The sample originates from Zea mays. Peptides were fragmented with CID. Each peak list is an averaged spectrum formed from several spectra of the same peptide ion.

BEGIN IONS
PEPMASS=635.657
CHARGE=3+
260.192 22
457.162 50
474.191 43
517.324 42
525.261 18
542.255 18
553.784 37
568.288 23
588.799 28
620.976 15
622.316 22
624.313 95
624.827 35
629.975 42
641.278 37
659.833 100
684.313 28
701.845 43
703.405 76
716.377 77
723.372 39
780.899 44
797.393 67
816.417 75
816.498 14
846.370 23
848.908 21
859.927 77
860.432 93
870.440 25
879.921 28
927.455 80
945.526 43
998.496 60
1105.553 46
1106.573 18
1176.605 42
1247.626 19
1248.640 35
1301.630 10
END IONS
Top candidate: WSAELAAAC[Carbamidomethyl]EIWKEIK - 99%
Formula: C87H133N21O25S
Theoretical neutral mass: 1903.9502 Da
Matched intensity: 61%
Cleavages seen: 14 of 15
Protein match: Ribulose bisphosphate carboxylase large chain (rbcL, P00874)
Peaks accounted for:
y11²⁺	659.833
y10²⁺	624.313
y15²⁺+i	860.432
y15²⁺	859.927
y12²⁺	716.377
y5	703.405
y14²⁺	816.417
y8	1105.553
y13²⁺	780.899
y7	945.526
b4	474.191
y9	1176.605
y4	517.324
p-NH3³⁺	629.975
y9²⁺	588.799
b15²⁺	879.921
y2	260.192
y10	1247.626
y8+i	1106.573
y6	816.498
y11-NH3	1301.630